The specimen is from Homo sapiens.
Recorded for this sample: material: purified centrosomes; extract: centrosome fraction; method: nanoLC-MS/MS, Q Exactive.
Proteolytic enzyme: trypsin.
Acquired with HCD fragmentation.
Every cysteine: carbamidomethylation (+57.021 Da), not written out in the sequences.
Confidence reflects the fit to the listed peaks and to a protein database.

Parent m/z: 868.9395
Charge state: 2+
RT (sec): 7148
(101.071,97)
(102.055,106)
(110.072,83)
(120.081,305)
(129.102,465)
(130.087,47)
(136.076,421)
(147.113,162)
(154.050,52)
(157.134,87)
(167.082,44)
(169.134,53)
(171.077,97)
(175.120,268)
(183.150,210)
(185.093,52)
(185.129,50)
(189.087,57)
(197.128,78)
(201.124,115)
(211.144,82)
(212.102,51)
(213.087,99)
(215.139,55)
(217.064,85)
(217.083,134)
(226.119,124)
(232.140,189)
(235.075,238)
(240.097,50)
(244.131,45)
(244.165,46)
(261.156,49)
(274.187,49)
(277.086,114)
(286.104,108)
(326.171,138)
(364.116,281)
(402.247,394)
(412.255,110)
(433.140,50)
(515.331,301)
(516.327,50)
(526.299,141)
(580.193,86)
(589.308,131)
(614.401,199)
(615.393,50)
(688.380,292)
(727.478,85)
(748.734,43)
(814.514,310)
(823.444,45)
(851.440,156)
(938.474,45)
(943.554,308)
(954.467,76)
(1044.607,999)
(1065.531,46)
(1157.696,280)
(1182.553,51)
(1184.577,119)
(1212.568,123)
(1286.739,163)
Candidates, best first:
* SESM[Oxidation]EITESLVLGLGR	0.99
Mods: oxidation on M4
Protein's organism: Homo sapiens
Measured neutral mass: 1735.864 Da
Order not fixed by the main ion series: S1-E2, S3-M4, G13-L14
Peak identities:
102.055: imm(E)
175.120: y1
189.087: a2
197.128: int. IT-H2O
201.124: int. SL
215.139: int. IT
217.064: int. SM[Oxidation]-H2O
217.083: b2
232.140: y2
235.075: int. SM[Oxidation]
277.086: int. M[Oxidation]E
286.104: b3-H2O
364.116: int. ESM[Oxidation]
402.247: y4
433.140: b4-H2O
515.331: y5
580.193: b5
614.401: y6
727.478: y7
814.514: y8
943.554: y9
1044.607: y10
1157.696: y11
1286.739: y12